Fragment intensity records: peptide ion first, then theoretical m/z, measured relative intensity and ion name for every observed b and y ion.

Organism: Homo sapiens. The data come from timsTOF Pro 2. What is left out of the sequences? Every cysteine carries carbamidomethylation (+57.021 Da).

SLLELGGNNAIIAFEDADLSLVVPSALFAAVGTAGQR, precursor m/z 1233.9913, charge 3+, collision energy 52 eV
(532.284 83%) = y5
(556.334 100%) = b5
(589.305 44%) = y6
(759.411 19%) = y8
(830.448 57%) = y9
(969.500 20%) = b10
(1082.584 65%) = b11
(1266.705 44%) = b13
(1345.722 20%) = y14

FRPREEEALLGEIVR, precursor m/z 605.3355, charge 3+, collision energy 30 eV
(274.187 58%) = y2
(304.177 43%) = b2
(387.271 10%) = y3
(408.212 40%) = b6^2
(472.733 58%) = b7^2
(508.251 34%) = b8^2
(516.314 48%) = y4
(564.793 20%) = b9^2
(573.336 10%) = y5
(621.336 38%) = b10^2
(649.846 50%) = b11^2
(686.420 100%) = y6
(714.367 62%) = b12^2
(755.915 48%) = y13^2
(770.910 64%) = b13^2
(820.444 23%) = b14^2

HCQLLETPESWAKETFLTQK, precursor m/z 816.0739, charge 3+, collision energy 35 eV
(298.097 63%) = b2
(376.219 79%) = y3
(391.187 34%) = b6^2
(426.155 34%) = b3
(489.303 40%) = y4
(539.240 44%) = b4
(598.274 74%) = b10^2
(636.372 76%) = y5
(652.324 100%) = b5
(669.856 65%) = y11^2
(781.366 81%) = b6
(782.904 18%) = y13^2
(882.414 19%) = b7
(897.949 37%) = y15^2
(954.491 98%) = y16^2
(979.459 98%) = b16^2
(1065.594 37%) = y9
(1075.062 39%) = y18^2
(1108.509 16%) = b9
(1155.078 19%) = y19^2
(1195.541 39%) = b10
(1452.658 16%) = b12

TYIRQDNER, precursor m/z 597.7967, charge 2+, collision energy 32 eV
(378.202 38%) = b3
(418.204 100%) = y3
(533.231 96%) = y4
(661.290 18%) = y5
(777.389 87%) = b6
(891.432 42%) = b7

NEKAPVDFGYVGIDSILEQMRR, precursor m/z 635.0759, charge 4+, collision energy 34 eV
(244.093 46%) = b2
(360.185 8%) = y5^2
(416.727 24%) = y6^2
(443.225 41%) = b4
(473.269 19%) = y7^2
(516.785 100%) = y8^2
(574.298 48%) = y9^2
(590.319 8%) = y4
(630.840 19%) = y10^2
(639.312 16%) = b12^2
(639.346 7%) = b6
(659.351 82%) = y11^2
(708.885 35%) = y12^2
(719.362 28%) = y5
(754.373 17%) = b7
(790.417 18%) = y13^2
(818.927 73%) = y14^2
(832.446 27%) = y6
(892.462 41%) = y15^2
(949.975 18%) = y16^2
(958.463 8%) = b9
(1083.554 30%) = y19^2
(1121.526 36%) = b10
(1260.673 43%) = y10